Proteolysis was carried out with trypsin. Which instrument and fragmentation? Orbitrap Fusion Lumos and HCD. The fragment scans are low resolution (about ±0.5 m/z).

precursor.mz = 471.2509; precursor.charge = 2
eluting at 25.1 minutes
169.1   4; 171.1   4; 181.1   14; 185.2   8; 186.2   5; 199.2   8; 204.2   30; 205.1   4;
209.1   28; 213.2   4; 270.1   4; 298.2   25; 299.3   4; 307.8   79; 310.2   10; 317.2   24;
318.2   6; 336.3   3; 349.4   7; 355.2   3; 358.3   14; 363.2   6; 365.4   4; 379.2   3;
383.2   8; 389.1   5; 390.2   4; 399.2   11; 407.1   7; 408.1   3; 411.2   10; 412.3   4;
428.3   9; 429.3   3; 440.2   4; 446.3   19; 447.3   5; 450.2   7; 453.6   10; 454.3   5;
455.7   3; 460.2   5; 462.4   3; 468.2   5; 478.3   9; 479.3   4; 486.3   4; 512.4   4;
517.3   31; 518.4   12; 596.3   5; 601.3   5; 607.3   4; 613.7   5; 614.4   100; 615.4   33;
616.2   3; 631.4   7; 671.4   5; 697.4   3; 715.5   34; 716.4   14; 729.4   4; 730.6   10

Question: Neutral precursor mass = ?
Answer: 940.487 Da = 2 × (m/z − 1.00728).

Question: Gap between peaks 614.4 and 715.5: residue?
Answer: The match is threonine (T): gap 101.1, residue mass 101.0.

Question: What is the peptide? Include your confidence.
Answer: EPTPAEIGK (prob. 99%)

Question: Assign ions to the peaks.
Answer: {"199.2": "a2", "204.2": "y2", "209.1": "b2-18", "307.8": "y6(2+)", "310.2": "b3-18", "317.2": "y3", "358.3": "y7(2+)", "428.3": "y4-18", "446.3": "y4", "447.3": "y4+i", "468.2": "a5", "478.3": "b5-18", "479.3": "b5-18+i", "517.3": "y5", "518.4": "y5+i", "596.3": "y6-18", "607.3": "b6-18", "614.4": "y6", "615.4": "y6+i", "697.4": "y7-18", "715.5": "y7", "716.4": "y7+i"}

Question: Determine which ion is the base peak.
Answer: Peak m/z 614.4 -> y6: the last 6 residues (PAEIGK), charge 1+.

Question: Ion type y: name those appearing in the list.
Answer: y2, y3, y4, y5, y6 and y7.

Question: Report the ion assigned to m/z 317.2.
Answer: The annotation at m/z 317.2 is y3, which stands for the last 3 residues (IGK), charge 1+.